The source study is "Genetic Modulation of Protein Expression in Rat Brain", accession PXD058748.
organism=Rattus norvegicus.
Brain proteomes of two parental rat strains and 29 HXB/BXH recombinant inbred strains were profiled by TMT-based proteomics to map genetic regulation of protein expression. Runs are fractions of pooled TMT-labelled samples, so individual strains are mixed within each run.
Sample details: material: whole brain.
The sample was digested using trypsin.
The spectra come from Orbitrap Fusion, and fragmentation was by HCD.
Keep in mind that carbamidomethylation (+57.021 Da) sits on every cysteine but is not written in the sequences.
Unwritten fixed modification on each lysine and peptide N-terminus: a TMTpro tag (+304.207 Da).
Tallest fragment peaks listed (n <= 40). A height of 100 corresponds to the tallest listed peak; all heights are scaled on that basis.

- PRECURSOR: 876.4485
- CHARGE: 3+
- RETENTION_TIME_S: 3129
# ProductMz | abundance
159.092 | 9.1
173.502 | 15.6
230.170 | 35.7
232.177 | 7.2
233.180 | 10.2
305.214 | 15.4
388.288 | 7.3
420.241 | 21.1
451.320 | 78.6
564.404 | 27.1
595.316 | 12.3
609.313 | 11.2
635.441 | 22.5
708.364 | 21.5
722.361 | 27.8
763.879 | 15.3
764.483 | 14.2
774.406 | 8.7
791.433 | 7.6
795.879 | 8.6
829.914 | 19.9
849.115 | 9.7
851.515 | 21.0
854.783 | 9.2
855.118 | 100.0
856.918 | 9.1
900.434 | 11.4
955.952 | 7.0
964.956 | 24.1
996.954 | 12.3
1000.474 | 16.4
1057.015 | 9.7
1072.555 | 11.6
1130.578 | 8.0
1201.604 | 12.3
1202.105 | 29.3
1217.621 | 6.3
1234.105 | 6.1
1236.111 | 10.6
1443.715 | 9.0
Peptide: DNTRPGANSPEM[Oxidation]WSEAIK
How sure: 99%
Modifications: oxidation on M12; Monoisotopic mass: 2626.3306 Da; Share of listed intensity explained: 57%; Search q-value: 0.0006; From protein: ATP-dependent RNA helicase DDX1 (Ddx1, Q641Y8); Protein positions: 473-490; Organism: Rattus norvegicus; Measured neutral mass: 2626.324 Da; Order not fixed by the main ion series: N2-R4, P5-N8, P10-E11
Fragment matches: 855.118 precursor-CH4SO+++, 451.320 y1+, 722.361 b11++, 564.404 y2+, 635.441 y3+, 420.241 b1+, 851.515 y5+, 305.214 intact tag, 764.483 y4+, 996.954 b15++, 609.313 b9++, 159.092 W immonium, 1443.715 b11+, 774.406 b4-NH3+, 795.879 b12++, 1130.578 b8+, 791.433 b4+, 1217.621 b9+